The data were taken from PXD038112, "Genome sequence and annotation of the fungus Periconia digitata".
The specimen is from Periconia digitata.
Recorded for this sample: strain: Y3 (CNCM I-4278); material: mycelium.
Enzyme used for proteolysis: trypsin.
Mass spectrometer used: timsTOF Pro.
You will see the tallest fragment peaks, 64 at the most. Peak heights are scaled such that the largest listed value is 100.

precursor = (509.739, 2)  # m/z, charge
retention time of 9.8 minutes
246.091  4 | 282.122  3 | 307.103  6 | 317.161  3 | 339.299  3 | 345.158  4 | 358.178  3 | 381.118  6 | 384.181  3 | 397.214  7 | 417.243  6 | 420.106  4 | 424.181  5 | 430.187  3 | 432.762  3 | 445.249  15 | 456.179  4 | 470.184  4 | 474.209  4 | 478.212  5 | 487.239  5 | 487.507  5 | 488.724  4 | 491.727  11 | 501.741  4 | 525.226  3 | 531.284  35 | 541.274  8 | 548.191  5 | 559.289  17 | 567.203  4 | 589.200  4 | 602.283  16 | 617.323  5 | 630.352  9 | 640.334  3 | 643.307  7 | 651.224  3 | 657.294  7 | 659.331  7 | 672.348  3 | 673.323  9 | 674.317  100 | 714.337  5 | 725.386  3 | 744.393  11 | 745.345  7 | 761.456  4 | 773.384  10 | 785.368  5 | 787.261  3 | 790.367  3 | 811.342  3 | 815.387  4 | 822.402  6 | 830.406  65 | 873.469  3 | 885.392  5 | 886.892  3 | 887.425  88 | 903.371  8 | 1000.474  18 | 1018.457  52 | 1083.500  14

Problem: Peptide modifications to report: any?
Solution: No, there is none to report.

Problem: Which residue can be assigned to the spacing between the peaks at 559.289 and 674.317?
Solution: The distance between the peaks is 115.028, which fits the residue mass of aspartate (D), 115.027.

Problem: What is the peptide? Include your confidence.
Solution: MGGVDNVNGR, 99%

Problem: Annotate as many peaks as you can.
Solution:
246.09	b3
317.16	a4
345.16	b4
445.25	y4
559.29	y5
657.29	y6-NH3
674.32	y6
773.38	y7
830.41	y8
887.43	y9

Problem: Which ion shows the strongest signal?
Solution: That's y6 at m/z 674.317, in other words the last 6 residues (DNVNGR), charge 1+.

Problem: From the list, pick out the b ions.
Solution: b3 and b4.

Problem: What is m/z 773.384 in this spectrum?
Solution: m/z 773.384: y7, the last 7 residues (VDNVNGR), charge 1+.